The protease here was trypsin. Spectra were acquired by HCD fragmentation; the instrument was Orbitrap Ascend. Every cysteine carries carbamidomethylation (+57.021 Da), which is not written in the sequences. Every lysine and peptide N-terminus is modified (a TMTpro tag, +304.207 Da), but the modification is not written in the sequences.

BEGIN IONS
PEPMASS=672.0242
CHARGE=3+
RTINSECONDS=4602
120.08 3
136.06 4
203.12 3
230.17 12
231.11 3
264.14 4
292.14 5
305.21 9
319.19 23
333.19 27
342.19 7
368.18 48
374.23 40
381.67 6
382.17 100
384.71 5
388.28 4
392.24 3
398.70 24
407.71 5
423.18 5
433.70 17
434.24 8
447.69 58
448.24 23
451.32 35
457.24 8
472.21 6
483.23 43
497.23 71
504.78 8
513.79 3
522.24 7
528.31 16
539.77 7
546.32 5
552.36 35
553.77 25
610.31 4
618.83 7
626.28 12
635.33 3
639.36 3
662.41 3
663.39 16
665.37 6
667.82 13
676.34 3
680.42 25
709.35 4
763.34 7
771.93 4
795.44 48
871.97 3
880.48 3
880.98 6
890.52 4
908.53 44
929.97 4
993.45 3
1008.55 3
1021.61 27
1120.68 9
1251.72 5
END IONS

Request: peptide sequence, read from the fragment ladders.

Precursor record: m/z 672.0242 | charge 3+ | neutral mass 2013.051 Da.

From a start of water plus a proton (19.018), the y ions read from the C-terminal end:
y1 451.32: +432.30 = K(+304.21)
y2 552.36: +101.04 = T
y3 680.42: +128.06 = Q
y4 795.44: +115.02 = D
y5 908.53: +113.09 = L/I
y6 1021.61: +113.08 = L/I
y7 1120.68: +99.07 = V
y8 1251.72: +131.04 = M
Gap from the last y ion to MH+: 762.34 = an open gap

From the N-terminus, the b series, with one proton (1.007) as its origin:
b1 472.21: +471.20 = S(+79.97) with the terminal +304.21
b3 626.28: +154.07 = possibly G + P (order not shown)
b4 763.34: +137.06 = H
b6 993.45: +230.11 = possibly E + T, or M + V (order not shown)

These singly charged ions give only part of the sequence: S[+79.9663][154.07 Da]HMVLLDQTK. Mass does not tell L from I, so L stands for either.

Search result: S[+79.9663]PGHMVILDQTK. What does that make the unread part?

154.07 = PG (calculated 154.074)
Total: 2013.062 Da calculated, 2013.051 Da from the precursor.

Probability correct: 99%
Peak annotations: 203.12 is int MV-CO, 231.11 is int MV, 292.14 is int PGH, 305.21 is cleaved tag, 333.19 is b4-H3PO4²⁺, 382.17 is b4²⁺, 398.70 is b5-H3PO4²⁺, 423.18 is int PGHM, 447.69 is b5²⁺, 448.24 is b6-H3PO4²⁺, 451.32 is y1, 472.21 is b1, 497.23 is b6²⁺, 504.78 is b7-H3PO4²⁺, 522.24 is int PGHMV, 528.31 is b3-H3PO4, 552.36 is y2, 553.77 is b7²⁺, 610.31 is b8²⁺, 618.83 is b9-H3PO4²⁺, 626.28 is b3, 635.33 is int PGHMVI, 639.36 is precursor-H3PO4³⁺, 662.41 is y3-H2O, 663.39 is y3-NH3, 665.37 is b4-H3PO4, 667.82 is b9²⁺, 680.42 is y3, 763.34 is b4, 771.93 is y11²⁺, 795.44 is y4, 890.52 is y5-H2O, 908.53 is y5, 993.45 is b6, 1008.55 is b7-H3PO4, 1021.61 is y6, 1120.68 is y7, 1251.72 is y8